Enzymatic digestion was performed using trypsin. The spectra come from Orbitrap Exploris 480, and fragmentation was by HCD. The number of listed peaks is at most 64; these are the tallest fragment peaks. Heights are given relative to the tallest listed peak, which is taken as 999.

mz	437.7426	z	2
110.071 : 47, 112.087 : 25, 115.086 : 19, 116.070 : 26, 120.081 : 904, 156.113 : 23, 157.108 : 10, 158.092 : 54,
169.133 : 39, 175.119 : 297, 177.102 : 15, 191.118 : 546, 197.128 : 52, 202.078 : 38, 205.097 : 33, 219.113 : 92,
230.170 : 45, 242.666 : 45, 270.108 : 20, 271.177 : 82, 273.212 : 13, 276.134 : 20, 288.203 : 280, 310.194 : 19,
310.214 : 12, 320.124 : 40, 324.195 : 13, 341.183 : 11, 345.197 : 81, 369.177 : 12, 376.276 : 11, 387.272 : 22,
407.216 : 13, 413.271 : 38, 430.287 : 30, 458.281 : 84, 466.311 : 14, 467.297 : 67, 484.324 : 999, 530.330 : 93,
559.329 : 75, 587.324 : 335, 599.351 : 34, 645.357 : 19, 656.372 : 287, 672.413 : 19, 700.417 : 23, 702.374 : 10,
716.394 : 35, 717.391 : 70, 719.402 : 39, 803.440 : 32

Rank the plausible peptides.
AFGDPVLR (0.99)

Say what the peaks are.
m/z 112.087: imm R-NH3
m/z 120.081: imm F
m/z 157.108: y1-H2O
m/z 158.092: y1-NH3
m/z 169.133: internal PV-CO
m/z 175.119: y1
m/z 177.102: internal FG-CO
m/z 191.118: a2
m/z 197.128: internal PV
m/z 205.097: internal FG
m/z 219.113: b2
m/z 242.666: y4²⁺
m/z 270.108: internal GDP
m/z 271.177: y2-NH3
m/z 276.134: b3
m/z 288.203: y2
m/z 310.214: internal PVL
m/z 320.124: internal FGD
m/z 369.177: internal GDPV
m/z 387.272: y3
m/z 466.311: y4-H2O
m/z 467.297: y4-NH3
m/z 484.324: y4
m/z 599.351: y5
m/z 656.372: y6
m/z 803.440: y7

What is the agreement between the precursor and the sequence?
Error in ppm: -0.2 (calculated m/z 437.7427).

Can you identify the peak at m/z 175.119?
The m/z 175.119 peak is y1, meaning the last residue (R), charge 1+.

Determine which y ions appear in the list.
y1, y2, y3, y4, y5, y6 and y7.

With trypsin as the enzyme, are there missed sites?
None were missed.